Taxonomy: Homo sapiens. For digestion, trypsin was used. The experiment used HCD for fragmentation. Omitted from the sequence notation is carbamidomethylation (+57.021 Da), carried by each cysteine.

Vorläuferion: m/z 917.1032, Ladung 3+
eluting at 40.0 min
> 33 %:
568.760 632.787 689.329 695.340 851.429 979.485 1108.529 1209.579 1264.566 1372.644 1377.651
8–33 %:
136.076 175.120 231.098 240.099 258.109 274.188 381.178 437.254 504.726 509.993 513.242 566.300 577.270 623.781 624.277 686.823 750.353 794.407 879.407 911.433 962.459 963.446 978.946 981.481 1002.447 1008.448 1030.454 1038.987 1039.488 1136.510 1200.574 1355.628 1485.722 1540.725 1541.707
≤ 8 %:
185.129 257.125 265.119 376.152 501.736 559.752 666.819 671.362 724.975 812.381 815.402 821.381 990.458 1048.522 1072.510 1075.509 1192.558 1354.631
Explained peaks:
y1+: 175.120
y2+: 274.188
y3+: 437.254
y4+: 566.300
y5+: 695.340
y6+: 794.407
y7+: 851.429
y8+: 979.485
y9+: 1108.529
y10+: 1209.579
y11+: 1372.644
y11++: 686.823
y12+: 1485.722
b2+: 185.129
b7+: 879.407
b8+: 1008.448
b8++: 504.726
b9+: 1136.510
b9++: 568.760
b10+: 1264.566
b10++: 632.787
b11+: 1377.651
b11++: 689.329
b12+: 1540.725
b13++: 821.381
y8-NH3+: 962.459
y10-NH3+: 1192.558
y11-H2O+: 1354.631
y11-NH3+: 1355.628
b7-CH4SO+: 815.402
b9-CH4SO+: 1072.510
b9-H2O++: 559.752
b10-CH4SO+: 1200.574
b10-H2O++: 623.781
b10-NH3++: 624.277
b13-H2O++: 812.381
precursor-NH3+++: 911.433
TE internal: 231.098
EQ-H2O internal: 240.099
QQ internal: 257.125
EQ internal: 258.109
YT internal: 265.119
imm Y: 136.076
Candidate: ALFRM[+15.9949]DEEQQIYTEQGVEEYVR
How sure: very high, 99%
Mods: oxidation on M5; Formula: C119H181N31O42S; Monoisotopic mass: 2748.2701 Da; Matched intensity: 82%